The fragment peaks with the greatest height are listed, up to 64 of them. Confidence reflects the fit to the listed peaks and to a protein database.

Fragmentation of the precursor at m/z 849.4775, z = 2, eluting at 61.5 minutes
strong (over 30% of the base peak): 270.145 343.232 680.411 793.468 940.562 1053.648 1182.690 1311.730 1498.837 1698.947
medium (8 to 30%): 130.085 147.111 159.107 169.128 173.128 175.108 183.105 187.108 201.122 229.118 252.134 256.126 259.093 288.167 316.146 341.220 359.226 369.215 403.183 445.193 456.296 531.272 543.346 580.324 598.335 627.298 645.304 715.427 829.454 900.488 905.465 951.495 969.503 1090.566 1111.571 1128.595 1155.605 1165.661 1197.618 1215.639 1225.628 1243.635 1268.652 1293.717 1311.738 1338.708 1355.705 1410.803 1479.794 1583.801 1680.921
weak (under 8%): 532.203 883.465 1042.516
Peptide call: VTSVEEIFLHSLPVK
Probability: 55%
Runners-up: ISSVEEIFLHSLPVK [35%]
The fragments do not clearly separate these candidates.
Observed mass: 1696.940 Da
Ions assigned for the leading candidate:
130.085,y1-NH3
147.111,y1
173.128,a2
187.108,SV internal
201.122,b2
229.118,VE internal
259.093,EE internal
270.145,b3-H2O
343.232,y3
369.215,b4-H2O
445.193,SVEE internal
543.346,y5
627.298,b6-H2O
645.304,b6
680.411,y6
905.465,b8
940.562,y8
1053.648,y9
1155.605,b10
1165.661,y10-NH3
1182.690,y10
1293.717,y11-H2O
1311.730,y11
1355.705,b12
1410.803,y12
1479.794,y13-H2O

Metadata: Cleaved with trypsin.